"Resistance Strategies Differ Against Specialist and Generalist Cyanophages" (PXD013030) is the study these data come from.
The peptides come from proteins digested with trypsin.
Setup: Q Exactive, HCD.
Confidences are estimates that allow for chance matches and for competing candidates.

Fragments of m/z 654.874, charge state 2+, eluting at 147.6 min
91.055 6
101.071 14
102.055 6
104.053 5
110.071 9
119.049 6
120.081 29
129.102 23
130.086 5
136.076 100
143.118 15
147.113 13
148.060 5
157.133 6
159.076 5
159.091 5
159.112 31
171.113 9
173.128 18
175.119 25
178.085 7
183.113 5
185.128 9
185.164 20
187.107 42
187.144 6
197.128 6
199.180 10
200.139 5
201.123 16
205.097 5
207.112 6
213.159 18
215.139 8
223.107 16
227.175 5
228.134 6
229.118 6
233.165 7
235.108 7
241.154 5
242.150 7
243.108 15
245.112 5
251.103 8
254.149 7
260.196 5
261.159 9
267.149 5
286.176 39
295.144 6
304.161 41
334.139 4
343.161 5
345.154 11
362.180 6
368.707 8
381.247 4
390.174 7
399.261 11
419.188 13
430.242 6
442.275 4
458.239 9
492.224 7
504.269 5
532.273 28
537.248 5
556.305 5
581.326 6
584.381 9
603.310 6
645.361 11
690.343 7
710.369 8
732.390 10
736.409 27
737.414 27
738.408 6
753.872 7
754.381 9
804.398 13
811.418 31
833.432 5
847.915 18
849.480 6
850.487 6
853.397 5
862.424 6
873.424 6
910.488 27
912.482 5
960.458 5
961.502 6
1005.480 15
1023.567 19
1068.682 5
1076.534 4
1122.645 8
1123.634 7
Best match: SVVLVTETGYLK
Probability correct: 99%
Runners-up: none close
Molecular formula: C60H101N13O19
Calculated monoisotopic mass: 1307.7337 Da
Bonds covered: 8 of 11
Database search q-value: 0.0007
Peak assignments:
- imm E, 102.06
- y1-18, 129.10
- y1-17, 130.09
- imm Y, 136.08
- y1, 147.11
- a2, 159.11
- b2, 187.11
- y2, 260.20
- b3, 286.18
- b4-18, 381.25
- b4, 399.26
- y5, 581.33
- y6, 710.37
- y7, 811.42
- y8, 910.49
- y9, 1023.57
- y10, 1122.65